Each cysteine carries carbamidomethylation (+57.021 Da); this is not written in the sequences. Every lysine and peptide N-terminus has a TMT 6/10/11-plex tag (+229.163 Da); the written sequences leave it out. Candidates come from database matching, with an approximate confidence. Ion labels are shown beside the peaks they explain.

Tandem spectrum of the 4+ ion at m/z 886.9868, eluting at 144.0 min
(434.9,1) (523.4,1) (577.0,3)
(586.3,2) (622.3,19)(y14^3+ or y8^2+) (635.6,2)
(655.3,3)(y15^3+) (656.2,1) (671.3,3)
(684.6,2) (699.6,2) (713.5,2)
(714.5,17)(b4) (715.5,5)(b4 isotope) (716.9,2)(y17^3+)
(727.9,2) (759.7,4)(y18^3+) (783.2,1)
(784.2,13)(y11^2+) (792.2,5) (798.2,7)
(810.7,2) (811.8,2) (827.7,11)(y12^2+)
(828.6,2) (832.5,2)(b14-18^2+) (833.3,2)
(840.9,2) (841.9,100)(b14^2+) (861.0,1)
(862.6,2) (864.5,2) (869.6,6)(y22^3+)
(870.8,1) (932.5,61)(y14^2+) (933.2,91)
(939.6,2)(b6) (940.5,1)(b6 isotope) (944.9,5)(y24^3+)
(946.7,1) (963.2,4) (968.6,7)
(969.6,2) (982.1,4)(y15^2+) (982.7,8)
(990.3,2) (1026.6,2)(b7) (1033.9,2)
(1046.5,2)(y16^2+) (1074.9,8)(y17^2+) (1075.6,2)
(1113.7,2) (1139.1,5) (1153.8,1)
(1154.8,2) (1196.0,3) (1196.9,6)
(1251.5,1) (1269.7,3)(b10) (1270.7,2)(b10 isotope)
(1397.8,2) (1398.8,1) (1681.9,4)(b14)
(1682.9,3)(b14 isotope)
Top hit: ENLQPQSSGVQGQVPISPEPLQRPEMLK
ID confidence: almost certain, 99%
PTMs: only the fixed ones
Monoisotopic mass: 3543.9125 Da
Precursor mass error: +1.6 ppm
Intensity explained: 59%
Cleavages seen: 10 of 27
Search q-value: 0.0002
Protein: CUE domain-containing protein 2 (CUEDC2, Q9H467)
Residues: 94-121
Protein's organism: Homo sapiens
Neutral mass: 3543.918 Da

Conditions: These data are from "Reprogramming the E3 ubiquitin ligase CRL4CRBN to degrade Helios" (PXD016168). Source organism: Homo sapiens. Digestion was done with trypsin. Instrument: Orbitrap Fusion Lumos; fragmentation: CID. Fragments were measured at unit resolution, so match them within 0.5 m/z.